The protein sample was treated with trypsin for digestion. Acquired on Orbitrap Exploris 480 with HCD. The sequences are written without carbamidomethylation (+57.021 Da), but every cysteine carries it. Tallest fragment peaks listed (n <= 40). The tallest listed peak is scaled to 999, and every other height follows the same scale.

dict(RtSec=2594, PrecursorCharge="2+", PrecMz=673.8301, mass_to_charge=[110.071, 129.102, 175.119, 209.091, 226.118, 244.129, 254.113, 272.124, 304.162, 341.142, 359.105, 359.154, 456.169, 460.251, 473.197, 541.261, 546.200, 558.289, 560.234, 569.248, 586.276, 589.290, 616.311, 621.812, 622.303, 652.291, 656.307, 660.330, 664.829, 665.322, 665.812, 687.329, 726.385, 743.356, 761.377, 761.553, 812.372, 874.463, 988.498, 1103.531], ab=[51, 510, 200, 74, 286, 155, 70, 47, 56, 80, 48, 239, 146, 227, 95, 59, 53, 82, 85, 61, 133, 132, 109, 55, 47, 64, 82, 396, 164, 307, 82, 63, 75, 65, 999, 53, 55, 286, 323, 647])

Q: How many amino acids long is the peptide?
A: Residue count: 12.

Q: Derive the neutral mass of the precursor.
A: The expression (m/z − 1.00728) × 2 evaluates to 1345.646 Da.

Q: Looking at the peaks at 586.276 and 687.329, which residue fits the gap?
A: Delta = 101.053; match: threonine (T) (residue mass 101.048).

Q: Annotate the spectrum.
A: 175.119 -> y1, 226.118 -> b2-H2O, 244.129 -> b2, 304.162 -> y2, 341.142 -> b3-H2O, 359.154 -> b3, 456.169 -> b4-NH3, 460.251 -> y4, 473.197 -> b4, 558.289 -> a5, 569.248 -> b5-NH3, 586.276 -> b5, 589.290 -> y5, 616.311 -> y11^2+, 660.330 -> y6, 664.829 -> prec-H2O^2+, 665.322 -> prec-NH3^2+, 687.329 -> b6, 743.356 -> y7-H2O, 761.377 -> y7, 874.463 -> y8, 988.498 -> y9, 1103.531 -> y10

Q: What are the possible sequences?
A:
1. DKDNLTAEGVER, high

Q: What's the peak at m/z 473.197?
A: What appears at m/z 473.197 is b4, namely the first 4 residues (DKDN), charge 1+.

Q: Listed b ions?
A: b2, b3, b4, b5 and b6.